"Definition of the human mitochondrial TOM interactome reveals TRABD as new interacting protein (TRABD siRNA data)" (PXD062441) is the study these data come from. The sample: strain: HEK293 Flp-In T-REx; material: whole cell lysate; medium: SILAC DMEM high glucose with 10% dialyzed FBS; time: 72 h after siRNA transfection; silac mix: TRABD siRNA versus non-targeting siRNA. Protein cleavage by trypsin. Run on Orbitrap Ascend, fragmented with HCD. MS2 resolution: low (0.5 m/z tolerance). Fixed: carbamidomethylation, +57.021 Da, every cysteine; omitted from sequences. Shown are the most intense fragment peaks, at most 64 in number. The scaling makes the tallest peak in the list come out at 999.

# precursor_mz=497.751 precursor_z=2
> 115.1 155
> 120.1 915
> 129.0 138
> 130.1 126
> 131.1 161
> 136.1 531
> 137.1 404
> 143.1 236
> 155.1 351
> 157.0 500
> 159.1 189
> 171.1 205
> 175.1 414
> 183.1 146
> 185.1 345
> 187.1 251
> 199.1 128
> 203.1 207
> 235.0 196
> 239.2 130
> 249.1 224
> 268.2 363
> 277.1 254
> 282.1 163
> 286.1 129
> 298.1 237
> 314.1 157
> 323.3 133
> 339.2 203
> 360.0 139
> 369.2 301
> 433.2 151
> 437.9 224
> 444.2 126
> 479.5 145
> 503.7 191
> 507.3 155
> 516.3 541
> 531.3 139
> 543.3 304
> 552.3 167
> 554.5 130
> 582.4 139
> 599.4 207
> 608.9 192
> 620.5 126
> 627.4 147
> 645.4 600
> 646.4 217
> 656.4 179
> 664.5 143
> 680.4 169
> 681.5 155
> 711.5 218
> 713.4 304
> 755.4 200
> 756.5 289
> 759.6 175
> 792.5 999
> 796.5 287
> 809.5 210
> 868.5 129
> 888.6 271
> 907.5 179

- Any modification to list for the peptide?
  Affirmative: a heavy SILAC label on K8.

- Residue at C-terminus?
  K (lysine).

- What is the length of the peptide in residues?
  The peptide has 8 residues.

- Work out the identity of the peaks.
  y1 +K[Label:13C(6)15N(2)] = 155.1 | y2 +L = 268.2 | y3 +T = 369.2 | y4 +F = 516.3 | y5 +E = 645.4 | y5(2+) = 323.3 | y6 +F = 792.5 | y7 +D = 907.5 | b2 +SD = 203.1 | y5-H2O = 627.4 | b2-H2O = 185.1 | a2 = 175.1 | Imm-F = 120.1 | y5 13C = 646.4

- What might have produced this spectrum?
  SDFEFTLK[Label:13C(6)15N(2)]
Confidence: near certain

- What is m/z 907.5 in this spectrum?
  Peak m/z 907.5 -> y7: the last 7 residues (DFEFTLK), charge 1+.